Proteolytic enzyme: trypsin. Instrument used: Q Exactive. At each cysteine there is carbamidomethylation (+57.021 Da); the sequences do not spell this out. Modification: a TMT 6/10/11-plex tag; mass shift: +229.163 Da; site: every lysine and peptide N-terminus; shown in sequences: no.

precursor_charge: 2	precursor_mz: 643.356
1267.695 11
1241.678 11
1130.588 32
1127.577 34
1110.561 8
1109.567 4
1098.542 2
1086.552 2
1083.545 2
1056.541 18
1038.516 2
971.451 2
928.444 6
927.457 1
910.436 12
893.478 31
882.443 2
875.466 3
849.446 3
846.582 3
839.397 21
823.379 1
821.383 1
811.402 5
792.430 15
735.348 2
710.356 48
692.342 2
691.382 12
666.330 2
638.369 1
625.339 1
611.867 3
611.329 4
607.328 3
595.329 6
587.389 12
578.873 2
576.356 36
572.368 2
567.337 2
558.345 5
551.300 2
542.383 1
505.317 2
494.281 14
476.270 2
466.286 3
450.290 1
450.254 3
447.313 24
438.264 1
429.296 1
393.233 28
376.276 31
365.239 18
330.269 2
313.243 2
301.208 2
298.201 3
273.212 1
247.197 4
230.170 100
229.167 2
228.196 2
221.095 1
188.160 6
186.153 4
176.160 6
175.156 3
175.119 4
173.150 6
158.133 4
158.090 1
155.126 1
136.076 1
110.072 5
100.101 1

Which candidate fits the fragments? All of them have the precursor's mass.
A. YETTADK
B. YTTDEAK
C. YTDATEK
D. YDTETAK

YTTDEAK, labeled B.

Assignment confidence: very high, 99%
Peaks accounted for:
intact tag 230.170
b4 710.356
y3 576.356
y6 893.478
y1 376.276
b1 393.233
y2 447.313
b5 839.397
a1 365.239
y5 792.430
b2 494.281
b6 910.436
y4 691.382
b3 595.329
y3-18 558.345
a5 811.402
a2 466.286
y6-18 875.466
a3 567.337
b4-18 692.342
a6 882.443
b2-18 476.270
imm Y 136.076
b5-18 821.383